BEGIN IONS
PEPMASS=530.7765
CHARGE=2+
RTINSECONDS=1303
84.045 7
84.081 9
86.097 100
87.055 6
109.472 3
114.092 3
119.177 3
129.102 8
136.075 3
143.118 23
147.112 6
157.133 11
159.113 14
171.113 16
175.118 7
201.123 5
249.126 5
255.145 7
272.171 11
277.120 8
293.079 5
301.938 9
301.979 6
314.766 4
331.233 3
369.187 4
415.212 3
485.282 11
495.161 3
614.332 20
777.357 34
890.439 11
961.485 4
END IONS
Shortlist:
- VAIM(+31.99)EVNPR, probability 90%
Modified residues: dioxidation on M4 | Intensity explained: 75% | Protein match: Cupin type-1 domain-containing protein (LOC123446973, A0A8I6X8S0) | Protein positions: 222-230 | Order taken from the database: V6-N7
Fragment annotation: 175.118 is y(1), 272.171 is y(2), 485.282 is y(4), 614.332 is y(5), 777.357 is y(6), 890.439 is y(7), 961.485 is y(8), 171.113 is b(2), 255.145 is y(2)-NH3, 369.187 is y(3)-NH3, 143.118 is a(2), 249.126 is internal-IM(+31.99)-CO, 277.120 is internal-IM(+31.99), 293.079 is internal-M(+31.99)E, 84.045 is imm. E-H2O, 86.097 is imm. L/I, 87.055 is imm. N

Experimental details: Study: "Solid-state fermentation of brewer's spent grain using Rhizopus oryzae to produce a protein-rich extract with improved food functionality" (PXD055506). The study's record names Hordeum vulgare and Rhizopus arrhizus. Sample details: treatment: solid-state fermentation with Rhizopus oryzae. Protein digestion was performed with trypsin. The instrument in this experiment was Q Exactive HF; ions were fragmented by HCD.